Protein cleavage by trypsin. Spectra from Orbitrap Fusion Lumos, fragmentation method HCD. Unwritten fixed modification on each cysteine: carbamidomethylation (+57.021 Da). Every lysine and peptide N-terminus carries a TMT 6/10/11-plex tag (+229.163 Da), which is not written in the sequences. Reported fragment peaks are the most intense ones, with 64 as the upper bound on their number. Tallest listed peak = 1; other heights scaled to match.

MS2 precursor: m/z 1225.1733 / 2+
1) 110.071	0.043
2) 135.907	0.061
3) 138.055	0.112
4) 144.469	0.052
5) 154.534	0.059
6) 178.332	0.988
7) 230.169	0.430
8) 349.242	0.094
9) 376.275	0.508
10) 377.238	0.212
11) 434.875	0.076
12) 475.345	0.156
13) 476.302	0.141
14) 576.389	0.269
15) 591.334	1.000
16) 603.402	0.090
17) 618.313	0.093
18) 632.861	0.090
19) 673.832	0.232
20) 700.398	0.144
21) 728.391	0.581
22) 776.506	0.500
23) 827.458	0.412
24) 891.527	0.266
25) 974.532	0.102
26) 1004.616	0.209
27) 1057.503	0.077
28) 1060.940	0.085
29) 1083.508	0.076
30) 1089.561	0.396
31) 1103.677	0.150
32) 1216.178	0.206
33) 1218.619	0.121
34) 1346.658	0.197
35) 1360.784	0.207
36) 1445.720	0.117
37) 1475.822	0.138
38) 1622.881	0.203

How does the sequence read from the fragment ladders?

The neutral mass of the precursor (m/z 1225.1733, 2+) is 2448.332 Da.

y ladder, starting at 19.018 for water plus a proton, read from the C-terminus:
y1 376.275: +357.257 = K(+229.16)
y2 475.345: +99.070 = V
y3 576.389: +101.044 = T
y5 776.506: +200.117 = perhaps L/I + S, or T + V (order unknown)
y6 891.527: +115.021 = D
y7 1004.616: +113.089 = L/I
y8 1103.677: +99.061 = V
y10 1360.784: +257.107 = perhaps A + W, or E + Q (order unknown)
y11 1475.822: +115.038 = D
y12 1622.881: +147.059 = F
Step from the final y ion to the whole peptide (MH+): 826.46 = unidentified residues

Starting from a proton (1.007), the b series reads from the N-terminus:
b1 377.238: +376.231 = F with the terminal +229.16
b2 476.302: +99.064 = V
b3 591.334: +115.032 = D
b4 728.391: +137.057 = H
b5 827.458: +99.067 = V
b6 974.532: +147.074 = F
b7 1089.561: +115.029 = D
b9 1346.658: +257.097 = perhaps A + W, or C(+57.02) + P, or E + Q (order unknown)
b10 1445.720: +99.062 = V

These steps get as far as FVDHVFD(257.097 Da)VLD(200.117 Da)TVK, leaving the gaps open. L = Leu or Ile.

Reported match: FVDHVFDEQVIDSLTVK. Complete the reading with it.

EQ weighs 257.101, for the gap of 257.097.
SL weighs 200.116, for the gap of 200.117.
Peptide mass: 2448.331 Da (calculated).

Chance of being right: 0.99
Annotation:
ion	m/z
b3	591.334
b4	728.391
y1	376.275
y5	776.506
intact tag	230.169
b5	827.458
b7	1089.561
y3	576.389
y6	891.527
b9²⁺	673.832
b1	377.238
y7	1004.616
y10	1360.784
precursor-H2O²⁺	1216.178
y12	1622.881
b9	1346.658
y2	475.345
y8	1103.677
a4	700.398
b2	476.302
y11	1475.822
b10	1445.720
b6	974.532
a1	349.242
imm. H	110.071